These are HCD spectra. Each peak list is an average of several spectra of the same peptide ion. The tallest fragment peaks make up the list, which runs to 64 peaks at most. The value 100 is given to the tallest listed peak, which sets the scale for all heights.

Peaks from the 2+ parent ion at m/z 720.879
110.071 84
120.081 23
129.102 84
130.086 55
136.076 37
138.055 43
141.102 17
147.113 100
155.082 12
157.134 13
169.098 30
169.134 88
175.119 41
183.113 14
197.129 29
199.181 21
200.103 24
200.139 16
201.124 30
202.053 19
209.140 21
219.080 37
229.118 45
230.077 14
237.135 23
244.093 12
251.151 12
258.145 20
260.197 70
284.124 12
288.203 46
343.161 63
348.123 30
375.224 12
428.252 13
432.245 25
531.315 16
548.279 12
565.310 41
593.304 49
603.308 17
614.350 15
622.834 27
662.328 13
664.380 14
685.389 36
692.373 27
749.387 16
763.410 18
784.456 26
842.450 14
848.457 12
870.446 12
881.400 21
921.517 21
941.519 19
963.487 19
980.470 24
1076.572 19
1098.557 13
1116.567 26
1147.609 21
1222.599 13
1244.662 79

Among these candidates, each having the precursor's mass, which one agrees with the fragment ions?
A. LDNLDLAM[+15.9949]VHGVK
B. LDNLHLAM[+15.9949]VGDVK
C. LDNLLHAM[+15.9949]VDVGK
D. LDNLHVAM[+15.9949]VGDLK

Choice D (LDNLHVAM[+15.9949]VGDLK).

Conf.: very strong, 99%
Peaks accounted for: 110.07 (immonium H) | 129.10 (y1-H2O) | 130.09 (y1-NH3) | 147.11 (y1) | 201.12 (a2) | 229.12 (b2) | 260.20 (y2) | 343.16 (b3) | 375.22 (y3) | 432.25 (y4) | 531.32 (y5) | 565.31 (a5) | 593.30 (b5) | 614.35 (y6-CH4SO) | 664.38 (a6) | 685.39 (y7-CH4SO) | 692.37 (b6) | 749.39 (y7) | 763.41 (b7) | 784.46 (y8-CH4SO) | 848.46 (y8) | 921.52 (y9-CH4SO)